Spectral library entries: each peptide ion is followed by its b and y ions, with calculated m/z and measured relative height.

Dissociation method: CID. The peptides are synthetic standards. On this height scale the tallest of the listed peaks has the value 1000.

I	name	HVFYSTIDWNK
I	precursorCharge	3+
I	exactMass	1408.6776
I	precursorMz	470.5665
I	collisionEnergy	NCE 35
MZ        int       ion
=============================
147.113   9         y1
224.121   4         y3^2
237.135   6         b2
261.156   17        y2
274.137   8         b4^2
281.635   34        y4^2
317.653   57        b5^2
338.177   296       y5^2
368.177   35        b6^2
384.203   33        b3
388.701   190       y6^2
424.719   492       b7^2
432.217   29        y7^2
447.235   190       y3
482.232   71        b8^2
513.748   8         y8^2
547.266   86        b4
562.262   1000      y4
575.272   54        b9^2
632.293   62        b10^2
634.298   114       b5
636.817   10        y10^2
675.346   257       y5
735.346   295       b6
776.394   60        y6
848.430   23        b7
863.426   4         y7
963.457   12        b8

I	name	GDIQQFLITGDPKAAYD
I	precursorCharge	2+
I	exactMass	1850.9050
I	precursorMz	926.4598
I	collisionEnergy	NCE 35
MZ        int       ion
=============================
286.140   8         b3
297.108   67        y2
368.145   38        y3
414.198   18        b4
439.182   12        y4
469.217   6         y9^2
542.257   50        b5
567.277   19        y5
582.301   1         y11^2
664.330   1000      y6
689.325   112       b6
707.372   4         b13^2
742.891   18        b14^2
778.409   229       b15^2
779.357   163       y7
802.409   260       b7
836.378   411       y8
840.436   33        y15^2
859.941   787       b16^2
915.493   264       b8
937.426   429       y9
1016.541  341       b9
1050.510  376       y10
1073.563  94        b10
1163.594  240       y11
1188.589  361       b11
1285.642  5         b12
1310.663  159       y12
1413.737  39        b13
1438.721  65        y13
1484.774  61        b14
1555.812  204       b15
1566.780  7         y14
1679.864  1         y15
1718.875  1         b16

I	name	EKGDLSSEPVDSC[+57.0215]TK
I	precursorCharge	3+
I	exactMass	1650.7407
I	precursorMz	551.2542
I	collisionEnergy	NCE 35
MZ        int       ion
=============================
204.599   1         y3^2
248.115   5         y4^2
248.160   5         y2
258.145   2         b2
305.629   3         y5^2
315.166   2         b3
315.658   2         b6^2
355.163   3         y6^2
359.174   4         b7^2
403.689   1000      y7^2
408.191   9         y3
423.696   132       b8^2
430.193   3         b4
468.211   29        y8^2
472.222   36        b9^2
495.223   33        y4
511.727   35        y9^2
521.756   75        b10^2
543.277   20        b5
555.243   1         y10^2
579.270   17        b11^2
610.250   126       y5
622.786   8         b12^2
630.309   25        b6
697.809   5         y13^2
702.801   5         b13^2
709.319   42        y6
717.341   27        b7
753.325   11        b14^2
761.856   2         y14^2
806.371   359       y7
846.384   292       b8
935.414   6         y8
943.437   1         b9
1022.446  3         y9
1042.505  1         b10
1109.478  1         y10
1157.532  1         b11

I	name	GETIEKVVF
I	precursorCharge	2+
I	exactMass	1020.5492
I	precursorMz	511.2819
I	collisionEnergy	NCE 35
MZ        int       ion
=============================
166.086   352       y1
187.071   45        b2
265.155   236       y2
288.119   53        b3
311.184   35        y5^2
329.674   1         b6^2
364.223   16        y3
379.208   38        b7^2
401.203   56        b4
418.250   150       y7^2
428.742   394       b8^2
482.771   17        y8^2
492.318   42        y4
530.246   25        b5
621.361   163       y5
658.341   25        b6
734.445   69        y6
757.409   383       b7
835.492   133       y7
856.477   1000      b8

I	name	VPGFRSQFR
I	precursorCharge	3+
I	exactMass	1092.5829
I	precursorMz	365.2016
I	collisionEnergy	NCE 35
MZ        int       ion
=============================
175.119   1         y1
197.128   30        b2
254.150   2         b3
269.143   1         y4^2
279.163   1         b5^2
322.187   2         y2
347.193   4         y5^2
386.709   1         b7^2
401.218   1         b4
420.727   7         y6^2
449.238   288       y7^2
460.243   1         b8^2
497.764   1000      y8^2
537.278   1         y4
772.410   1         b7

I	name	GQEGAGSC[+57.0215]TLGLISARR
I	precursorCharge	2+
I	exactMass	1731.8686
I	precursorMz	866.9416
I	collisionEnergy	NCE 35
MZ        int       ion
=============================
315.130   31        b3
331.220   16        y2
372.151   14        b4
402.257   8         y3
443.188   12        b5
443.285   12        y8^2
489.289   43        y4
493.809   14        y9^2
500.210   13        b6
573.824   51        y10^2
587.242   30        b7
602.373   38        y5
617.340   59        y11^2
681.370   133       y13^2
709.880   1000      y14^2
715.457   20        y6
747.273   33        b8
772.479   81        y7
774.402   215       y15^2
838.431   96        y16^2
848.320   38        b9
885.563   43        y8
961.404   17        b10
986.611   44        y9
1018.426  37        b11
1131.510  21        b12
1146.641  19        y10
1233.673  11        y11
1244.594  52        b13
1290.695  20        y12
1331.626  8         b14
1361.732  12        y13
1402.663  42        b15
1418.753  10        y14
1547.796  8         y15
1558.764  187       b16

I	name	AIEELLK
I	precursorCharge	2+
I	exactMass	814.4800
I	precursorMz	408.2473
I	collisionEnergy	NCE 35
MZ        int       ion
=============================
147.113   153       y1
185.128   431       b2
260.197   502       y2
314.171   82        b3
316.187   35        y5^2
373.281   161       y3
443.214   43        b4
502.324   122       y4
556.298   265       b5
631.366   1000      y5
669.382   98        b6
744.450   17        y6

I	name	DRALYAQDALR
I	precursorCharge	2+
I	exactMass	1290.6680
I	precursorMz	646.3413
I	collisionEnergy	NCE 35
MZ        int       ion
=============================
272.135   19        b2
288.203   4         y2
301.666   1         y5^2
310.164   2         b5^2
343.172   5         b3
345.682   2         b6^2
359.240   200       y3
409.711   3         b7^2
418.717   2         y7^2
456.257   14        b4
467.225   6         b8^2
474.267   12        y4
475.259   4         y8^2
502.743   4         b9^2
510.777   1         y9^2
559.285   3         b10^2
588.828   1000      y10^2
602.326   23        y5
619.320   21        b5
673.363   54        y6
690.357   13        b6
818.416   70        b7
836.426   72        y7
933.442   267       b8
949.510   33        y8
1004.480  35        b9
1020.547  75        y9
1117.564  53        b10